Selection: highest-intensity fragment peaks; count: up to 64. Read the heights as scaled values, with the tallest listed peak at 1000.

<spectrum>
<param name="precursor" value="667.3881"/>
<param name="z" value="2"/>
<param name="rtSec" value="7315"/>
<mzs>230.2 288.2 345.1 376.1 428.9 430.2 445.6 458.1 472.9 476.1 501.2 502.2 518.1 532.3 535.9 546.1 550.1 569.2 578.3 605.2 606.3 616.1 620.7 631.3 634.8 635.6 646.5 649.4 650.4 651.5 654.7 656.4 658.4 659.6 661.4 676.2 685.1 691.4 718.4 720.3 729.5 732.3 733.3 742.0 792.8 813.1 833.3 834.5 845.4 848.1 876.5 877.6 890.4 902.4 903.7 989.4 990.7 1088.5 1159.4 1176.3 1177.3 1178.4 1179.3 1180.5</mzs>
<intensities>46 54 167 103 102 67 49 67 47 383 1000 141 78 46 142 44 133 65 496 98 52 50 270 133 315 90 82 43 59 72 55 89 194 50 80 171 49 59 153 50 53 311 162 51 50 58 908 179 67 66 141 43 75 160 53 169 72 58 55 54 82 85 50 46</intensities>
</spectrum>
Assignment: (tmt)-DIFIDGVVAR (prob. 99%)
Mods: a TMT 6/10/11-plex tag on the N-terminus
Formula: C58[13C]4H101N14[15N]O17
Calculated monoisotopic mass: 1332.7604 Da
Precursor error: +0.9 ppm
Bonds covered: 7 of 9
Measured neutral mass: 1332.762 Da
Residues whose order the peaks leave open: D1-I2
Labelled peaks: 501.2: y5, 833.3: b5, 658.4: parent-H2O++, 989.4: y9 or b7, 345.1: b1 or y3, 718.4: b4, 876.5: y8, 502.2: y5 isotope, 605.2: b3, 890.4: b6, 458.1: b2, 1088.5: b8, 1159.4: b9, 606.3: b3 isotope, 877.6: y8 isotope

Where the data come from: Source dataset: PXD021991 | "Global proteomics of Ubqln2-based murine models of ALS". Species in the dataset: Homo sapiens and Mus musculus. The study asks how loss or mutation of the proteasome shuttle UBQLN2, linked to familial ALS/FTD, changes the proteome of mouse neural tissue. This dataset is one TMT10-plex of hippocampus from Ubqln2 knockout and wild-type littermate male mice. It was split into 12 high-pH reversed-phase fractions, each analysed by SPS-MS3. Conditions of this sample: material: hippocampus; tmt channels: Ubqln2 knockout and wild type littermates mixed; method: TMT10-plex SPS-MS3, Orbitrap Fusion; fraction: 6. Proteins were cut into peptides with trypsin. Spectra were acquired by CID fragmentation. Fragment masses are of low resolution, good to about 0.5 m/z.